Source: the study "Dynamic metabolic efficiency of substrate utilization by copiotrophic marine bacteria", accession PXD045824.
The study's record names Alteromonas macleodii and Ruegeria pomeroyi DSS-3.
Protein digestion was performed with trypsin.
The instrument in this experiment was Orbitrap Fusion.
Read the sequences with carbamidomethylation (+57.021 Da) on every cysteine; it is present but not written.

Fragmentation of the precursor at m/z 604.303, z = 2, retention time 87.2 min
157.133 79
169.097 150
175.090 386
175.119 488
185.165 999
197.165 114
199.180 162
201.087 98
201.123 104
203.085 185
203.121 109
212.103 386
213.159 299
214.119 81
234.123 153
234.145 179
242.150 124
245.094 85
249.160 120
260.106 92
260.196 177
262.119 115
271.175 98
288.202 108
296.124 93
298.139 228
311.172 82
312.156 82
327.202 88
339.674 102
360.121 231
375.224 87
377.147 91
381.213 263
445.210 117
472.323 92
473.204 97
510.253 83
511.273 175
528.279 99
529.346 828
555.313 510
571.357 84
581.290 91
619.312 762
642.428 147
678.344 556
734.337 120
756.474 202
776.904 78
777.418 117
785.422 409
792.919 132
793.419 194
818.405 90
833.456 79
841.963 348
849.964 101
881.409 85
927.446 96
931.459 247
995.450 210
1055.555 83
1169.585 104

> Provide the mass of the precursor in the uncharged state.
M = (m/z − 1.00728) × 2 = 1206.591 Da.

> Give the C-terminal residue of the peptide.
K = lysine.

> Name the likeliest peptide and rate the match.
LVNFDPM[Oxidation]DLK [high]

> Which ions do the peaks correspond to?
  185.165 a2
  213.159 b2
  260.196 y2
  327.202 b3
  360.121 internal-DPM[Oxidation]
  375.224 y3
  377.147 internal-NFD
  473.204 internal-PM[Oxidation]DL
  555.313 y5-CH4SO
  619.312 y5
  734.337 y6
  881.409 y7
  995.450 y8
Looks chimeric with: KLLDRGEAGDNIGALLR [z=3] - y1 175.119, y2 288.202, y4 472.323, y5 529.346, y6 642.428, y7 756.474, b11 1169.585